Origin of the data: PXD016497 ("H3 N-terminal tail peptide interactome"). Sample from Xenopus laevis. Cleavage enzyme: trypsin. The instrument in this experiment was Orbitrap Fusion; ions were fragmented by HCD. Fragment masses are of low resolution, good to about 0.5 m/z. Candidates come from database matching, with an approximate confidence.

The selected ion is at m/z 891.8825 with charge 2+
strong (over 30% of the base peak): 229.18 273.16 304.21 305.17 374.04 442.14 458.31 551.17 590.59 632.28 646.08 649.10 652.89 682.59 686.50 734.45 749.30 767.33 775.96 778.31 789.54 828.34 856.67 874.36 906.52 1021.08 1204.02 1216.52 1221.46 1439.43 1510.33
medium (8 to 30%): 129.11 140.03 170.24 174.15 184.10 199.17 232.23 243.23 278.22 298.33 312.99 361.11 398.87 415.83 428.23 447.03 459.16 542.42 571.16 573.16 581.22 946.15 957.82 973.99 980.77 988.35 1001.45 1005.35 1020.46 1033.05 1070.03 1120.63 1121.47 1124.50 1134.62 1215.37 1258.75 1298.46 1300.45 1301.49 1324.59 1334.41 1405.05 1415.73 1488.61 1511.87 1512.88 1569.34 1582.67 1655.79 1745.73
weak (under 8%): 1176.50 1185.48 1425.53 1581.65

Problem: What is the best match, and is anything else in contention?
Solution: SNAADCTDLQDTTQSGR
Estimated probability: 99%

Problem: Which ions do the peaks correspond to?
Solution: [(232.23, "y2"), (447.03, "y4"), (649.10, "y6"), (1005.35, "y9"), (1120.63, "y10"), (1221.46, "y11"), (1324.59, "y12"), (1439.43, "y13"), (1510.33, "y14"), (1581.65, "y15"), (273.16, "b3"), (778.31, "b8"), (988.35, "y9-NH3"), (184.10, "b2-H2O"), (442.14, "b5-NH3"), (646.08, "b7-NH3"), (174.15, "a2")]